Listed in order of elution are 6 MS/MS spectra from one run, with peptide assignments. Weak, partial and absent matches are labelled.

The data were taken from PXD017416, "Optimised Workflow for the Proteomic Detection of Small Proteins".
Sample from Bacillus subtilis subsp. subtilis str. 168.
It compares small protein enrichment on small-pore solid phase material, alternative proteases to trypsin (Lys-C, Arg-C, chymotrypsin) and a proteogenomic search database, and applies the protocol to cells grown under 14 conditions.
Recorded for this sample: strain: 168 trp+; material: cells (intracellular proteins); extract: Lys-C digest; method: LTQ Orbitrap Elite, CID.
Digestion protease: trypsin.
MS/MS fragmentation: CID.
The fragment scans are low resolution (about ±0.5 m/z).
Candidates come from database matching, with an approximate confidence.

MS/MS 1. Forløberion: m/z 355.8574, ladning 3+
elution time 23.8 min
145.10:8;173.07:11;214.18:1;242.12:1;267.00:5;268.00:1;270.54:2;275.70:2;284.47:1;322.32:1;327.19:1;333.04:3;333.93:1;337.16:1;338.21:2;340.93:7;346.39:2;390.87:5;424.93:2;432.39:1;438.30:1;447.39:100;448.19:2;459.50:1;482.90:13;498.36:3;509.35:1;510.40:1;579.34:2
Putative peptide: TALDDAFK(cam)K (45%) or TALDD(cam)AFKK (20%)
Explained peaks under the best match: 145.10 = a2 | 173.07 = b2 | 275.70 = y4²⁺ | 333.04 = y5²⁺ | 390.87 = y6²⁺ | 447.39 = y7²⁺ | 482.90 = y8²⁺ | 498.36 = b5-H2O

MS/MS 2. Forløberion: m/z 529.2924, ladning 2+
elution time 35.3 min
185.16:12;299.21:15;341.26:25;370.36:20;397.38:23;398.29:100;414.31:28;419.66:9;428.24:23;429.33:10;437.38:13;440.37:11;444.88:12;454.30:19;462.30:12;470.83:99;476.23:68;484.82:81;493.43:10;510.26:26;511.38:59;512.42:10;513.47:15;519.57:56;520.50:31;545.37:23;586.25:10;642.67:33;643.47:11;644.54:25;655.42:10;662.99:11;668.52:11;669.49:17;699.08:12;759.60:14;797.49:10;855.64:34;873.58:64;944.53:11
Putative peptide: IANDVRWLA (99%)
Chemical formula: C48H76N14O13 | Calculated monoisotopic mass: 1056.5716 Da | Stretches of unproven order: none
Explained peaks: 185.16 = b2 | 299.21 = b3 | 397.38 = b4-NH3 | 414.31 = b4 | 437.38 = y7²⁺ | 484.82 = b8²⁺ | 513.47 = b5 | 545.37 = y4 | 644.54 = y5 | 669.49 = b6 | 759.60 = y6 | 855.64 = b7 | 873.58 = y7 | 944.53 = y8

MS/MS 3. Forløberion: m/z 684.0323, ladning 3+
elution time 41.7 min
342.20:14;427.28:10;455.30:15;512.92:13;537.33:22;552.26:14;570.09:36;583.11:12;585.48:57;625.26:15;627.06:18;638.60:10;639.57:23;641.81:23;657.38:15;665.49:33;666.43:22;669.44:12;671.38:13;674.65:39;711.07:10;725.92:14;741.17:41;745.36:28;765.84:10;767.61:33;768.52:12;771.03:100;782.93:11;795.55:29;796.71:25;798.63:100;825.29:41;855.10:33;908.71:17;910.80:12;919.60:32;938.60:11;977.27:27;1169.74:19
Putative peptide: PDEIDVVIPANDDAIRAVK (99%)
Chemical formula: C89H148N24O31 | Calculated monoisotopic mass: 2049.0742 Da | Stretches of unproven order: P9-D13, A14-K19
Explained peaks: 342.20 = b3 | 455.30 = b4 or y4-H2O | 552.26 = b5-H2O | 570.09 = b5 | 585.48 = y11²⁺ | 641.81 = y12²⁺ | 657.38 = y6 | 669.44 = b6 | 741.17 = y14²⁺ | 798.63 = y15²⁺ | 855.10 = y16²⁺ | 919.60 = y17²⁺ | 977.27 = y18²⁺ | 1169.74 = y11

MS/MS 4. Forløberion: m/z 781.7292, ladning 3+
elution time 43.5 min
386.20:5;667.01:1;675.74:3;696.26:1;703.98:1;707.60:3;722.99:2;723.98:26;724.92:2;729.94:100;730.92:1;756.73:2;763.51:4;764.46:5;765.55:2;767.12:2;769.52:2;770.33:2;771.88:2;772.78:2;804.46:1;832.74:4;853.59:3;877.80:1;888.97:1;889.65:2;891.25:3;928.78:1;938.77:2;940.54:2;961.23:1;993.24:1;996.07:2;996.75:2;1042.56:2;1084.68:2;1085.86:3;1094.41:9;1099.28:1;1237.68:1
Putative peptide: GVPVDVINTVHYGTC(cam)N(deam)GAEVLK (90%)
Chemical formula: C102H163N27O34S | Calculated monoisotopic mass: 2342.1576 Da | Stretches of unproven order: G1-V2, P3-I7, N8-V10, H11-T14, C15-K22
Explained peaks: 675.74 = y12²⁺ | 723.98 = y20-H2O³⁺ | 729.94 = y20³⁺ | 832.74 = y15²⁺ | 891.25 = y8 | 1094.41 = y20²⁺

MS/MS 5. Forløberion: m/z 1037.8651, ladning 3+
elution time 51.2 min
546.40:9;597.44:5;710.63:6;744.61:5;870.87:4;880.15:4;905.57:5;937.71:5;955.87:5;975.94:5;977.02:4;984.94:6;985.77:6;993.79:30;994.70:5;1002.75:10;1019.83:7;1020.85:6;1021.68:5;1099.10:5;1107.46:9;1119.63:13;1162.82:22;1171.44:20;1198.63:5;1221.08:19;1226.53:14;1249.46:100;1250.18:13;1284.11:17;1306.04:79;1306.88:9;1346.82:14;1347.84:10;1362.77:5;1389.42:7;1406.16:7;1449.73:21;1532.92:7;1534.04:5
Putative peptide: TLSSIIGVQQVPEEETHRYGIIDPLTSE (90%)
Chemical formula: C136H219N35O48 | Calculated monoisotopic mass: 3110.5772 Da | Stretches of unproven order: T1-S3, S4-I5, Q9-V11, P12-R18, Y19-I22, P24-E28
Explained peaks: 546.40 = y5 | 597.44 = b6-H2O | 870.87 = y23³⁺ | 937.71 = y25³⁺ | 993.79 = y17²⁺ | 1002.75 = b18²⁺ | 1107.46 = y10 | 1171.44 = y20²⁺ | 1221.08 = y21²⁺ | 1226.53 = b22²⁺ | 1249.46 = y22²⁺ | 1284.11 = b23²⁺ | 1306.04 = y23²⁺

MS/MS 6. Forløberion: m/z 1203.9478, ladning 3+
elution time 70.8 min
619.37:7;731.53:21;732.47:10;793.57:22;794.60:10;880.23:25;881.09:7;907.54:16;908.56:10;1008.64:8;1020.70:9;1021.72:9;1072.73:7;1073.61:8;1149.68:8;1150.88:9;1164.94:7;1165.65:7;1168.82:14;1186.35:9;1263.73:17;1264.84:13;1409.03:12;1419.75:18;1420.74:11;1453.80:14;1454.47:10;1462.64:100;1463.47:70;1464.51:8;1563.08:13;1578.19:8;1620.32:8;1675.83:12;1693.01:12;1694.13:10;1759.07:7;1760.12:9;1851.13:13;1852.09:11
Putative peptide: ALDADSIPVNFLHAIDGTPLEGVN(deam)ELNPLYC(cam)LK (40%) or ALDADSIPVN(deam)FLHAIDGTPLEGVNELNPLYC(cam)LK (20%) or ALDADSIPVNFLHAIDGTPLEGVNELNPLYC(cam)LK isolated at M+1 (5%) or ALDADSIPVNFLHAIDGTPLEGVNELN(deam)PLYC(cam)LK (5%)
Explained peaks under the best match: 793.57 = y6 | 794.60 = y6 iso1 | 907.54 = y7 | 908.56 = y7 iso1 | 1020.70 = y8 | 1073.61 = y19²⁺ | 1149.68 = y9 | 1164.94 = b23-H2O²⁺ | 1168.82 = y21-H2O²⁺ | 1453.80 = y26-H2O²⁺ | 1462.64 = y26²⁺ | 1563.08 = y28²⁺ | 1578.19 = b15 | 1620.32 = y29²⁺ | 1675.83 = b31²⁺ | 1693.01 = b16 | 1694.13 = b16 iso1 | 1760.12 = y15 | 1851.13 = b18 | 1852.09 = b18 iso1